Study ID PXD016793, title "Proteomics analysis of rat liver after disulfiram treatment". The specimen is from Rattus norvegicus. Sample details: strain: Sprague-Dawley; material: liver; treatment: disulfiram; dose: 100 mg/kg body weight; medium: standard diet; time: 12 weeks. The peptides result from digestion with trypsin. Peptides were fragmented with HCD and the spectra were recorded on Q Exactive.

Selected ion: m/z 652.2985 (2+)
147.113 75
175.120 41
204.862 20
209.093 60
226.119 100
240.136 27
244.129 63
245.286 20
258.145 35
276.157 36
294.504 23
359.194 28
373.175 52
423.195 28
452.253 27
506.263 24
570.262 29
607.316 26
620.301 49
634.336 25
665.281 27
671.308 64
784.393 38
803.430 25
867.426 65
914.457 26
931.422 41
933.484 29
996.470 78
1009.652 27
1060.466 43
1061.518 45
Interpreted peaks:
147.11,y1
276.16,y2
423.20,y3
570.26,y4
671.31,y5
784.39,y6
931.42,y7
1060.47,y8
244.13,b2
373.18,b3
258.15,y2-H2O
359.19,y3-CH4SO
506.26,y4-CH4SO
867.43,y7-CH4SO
996.47,y8-CH4SO
226.12,b2-H2O
620.30,prec-CH4SO 2+
Matches: {"DKEM(+15.99)LTFM(+15.99)EK": "near certain"}
Molecular formula: C55H90N12O20S2
Error: -0.9 ppm